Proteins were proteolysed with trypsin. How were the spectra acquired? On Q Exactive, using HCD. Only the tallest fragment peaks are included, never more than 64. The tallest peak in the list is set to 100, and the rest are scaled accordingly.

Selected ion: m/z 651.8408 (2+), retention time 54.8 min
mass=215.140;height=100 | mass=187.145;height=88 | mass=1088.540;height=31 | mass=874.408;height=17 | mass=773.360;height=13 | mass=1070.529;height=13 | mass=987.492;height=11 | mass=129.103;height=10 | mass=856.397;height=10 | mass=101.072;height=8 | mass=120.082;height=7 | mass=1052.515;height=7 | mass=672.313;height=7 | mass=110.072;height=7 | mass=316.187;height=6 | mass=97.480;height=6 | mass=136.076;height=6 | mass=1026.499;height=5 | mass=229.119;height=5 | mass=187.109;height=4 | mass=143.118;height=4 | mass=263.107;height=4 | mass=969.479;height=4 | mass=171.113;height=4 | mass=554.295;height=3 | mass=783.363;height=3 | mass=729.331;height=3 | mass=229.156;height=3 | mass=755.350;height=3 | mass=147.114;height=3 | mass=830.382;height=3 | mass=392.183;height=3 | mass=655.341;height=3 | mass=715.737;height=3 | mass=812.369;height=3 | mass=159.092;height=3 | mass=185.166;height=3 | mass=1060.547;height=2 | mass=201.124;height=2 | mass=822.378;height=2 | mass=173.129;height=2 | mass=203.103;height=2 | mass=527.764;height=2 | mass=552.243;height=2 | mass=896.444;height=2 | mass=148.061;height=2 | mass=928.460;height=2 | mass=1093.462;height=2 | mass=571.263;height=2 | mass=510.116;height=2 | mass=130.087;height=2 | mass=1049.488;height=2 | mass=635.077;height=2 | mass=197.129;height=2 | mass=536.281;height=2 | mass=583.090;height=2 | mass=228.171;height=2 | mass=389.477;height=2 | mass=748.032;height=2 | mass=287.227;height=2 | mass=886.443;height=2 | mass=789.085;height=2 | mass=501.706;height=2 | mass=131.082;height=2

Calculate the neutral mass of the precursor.
That works out to 1301.667 Da: (m/z − 1.00728) × 2.

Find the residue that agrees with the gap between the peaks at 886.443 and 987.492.
Between the peaks lies a gap of 101.049, matching threonine (T), for which the residue mass is 101.048.

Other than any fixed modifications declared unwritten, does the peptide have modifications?
No modification to report.

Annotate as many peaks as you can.
* 554.295 = y5
* 655.341 = y6 +T
* 215.140 = b2 +TI
* 316.187 = b3 +T
* 886.443 = b8
* 987.492 = b9 +T
* 1088.540 = b10 +T
* 536.281 = y5-H2O
* 197.129 = b2-H2O
* 969.479 = b9-H2O
* 1070.529 = b10-H2O
* 187.145 = a2
* 1060.547 = a10
* 203.103 = internal-TT
* 101.072 = Q immonium
* 110.072 = H immonium
* 120.082 = F immonium

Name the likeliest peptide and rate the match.
TITGFQTHTTPV, firm

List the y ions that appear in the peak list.
y5 and y6.

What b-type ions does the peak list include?
b2, b3, b8, b9 and b10.